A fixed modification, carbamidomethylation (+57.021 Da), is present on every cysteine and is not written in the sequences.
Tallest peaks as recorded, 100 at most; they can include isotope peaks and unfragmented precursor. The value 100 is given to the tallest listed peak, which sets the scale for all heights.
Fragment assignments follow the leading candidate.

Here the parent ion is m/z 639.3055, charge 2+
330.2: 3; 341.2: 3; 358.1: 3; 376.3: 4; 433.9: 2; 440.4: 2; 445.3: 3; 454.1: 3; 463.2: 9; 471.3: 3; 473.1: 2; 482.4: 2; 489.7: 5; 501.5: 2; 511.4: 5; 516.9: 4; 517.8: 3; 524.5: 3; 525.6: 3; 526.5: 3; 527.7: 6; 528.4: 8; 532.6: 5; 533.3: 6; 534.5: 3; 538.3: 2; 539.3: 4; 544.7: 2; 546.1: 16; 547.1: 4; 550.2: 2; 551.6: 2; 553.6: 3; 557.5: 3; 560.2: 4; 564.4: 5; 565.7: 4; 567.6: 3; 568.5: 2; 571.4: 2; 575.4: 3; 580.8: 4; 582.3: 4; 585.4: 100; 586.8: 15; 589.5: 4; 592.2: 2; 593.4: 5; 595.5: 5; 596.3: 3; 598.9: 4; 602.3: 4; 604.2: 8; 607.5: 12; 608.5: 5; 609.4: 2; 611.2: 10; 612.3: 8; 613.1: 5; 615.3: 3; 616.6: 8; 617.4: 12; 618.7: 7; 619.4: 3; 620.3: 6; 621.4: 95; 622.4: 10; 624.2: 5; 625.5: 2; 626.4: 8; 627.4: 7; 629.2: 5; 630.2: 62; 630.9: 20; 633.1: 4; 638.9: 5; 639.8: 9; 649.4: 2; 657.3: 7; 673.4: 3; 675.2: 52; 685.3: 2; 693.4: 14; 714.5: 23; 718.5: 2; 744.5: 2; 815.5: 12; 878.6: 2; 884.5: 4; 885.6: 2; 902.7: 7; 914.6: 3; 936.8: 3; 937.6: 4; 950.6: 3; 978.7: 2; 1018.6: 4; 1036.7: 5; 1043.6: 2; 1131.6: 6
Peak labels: 585.4 y(5) | 714.5 y(6) | 815.5 y(7) | 376.3 b(3) | 463.2 b(4) | 564.4 b(5) | 693.4 b(6) | 1131.6 b(10) | 471.3 y(4)-NH3 | 884.5 y(8)-H2O | 445.3 b(4)-H2O | 630.2 parent-H2O²⁺ | 885.6 y(8)-H2O M+1
Peptide call: [Ammonia-loss]-QTYSTEPNNLK (0.99)
Mods: ammonia loss on the N-terminus; Calculated mass: 1276.5935 Da; Explained intensity: 31%; Source protein: Large ribosomal subunit protein eL28 (RPL28, P46779); Measured neutral mass: 1276.596 Da

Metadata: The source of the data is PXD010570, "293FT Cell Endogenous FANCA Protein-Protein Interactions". The sample was prepared from Homo sapiens. The sample: strain: 293FT; material: cell lysate immunoprecipitate; extract: co-immunoprecipitation, in-gel tryptic digest. Fragment m/z values are accurate only to about 0.5.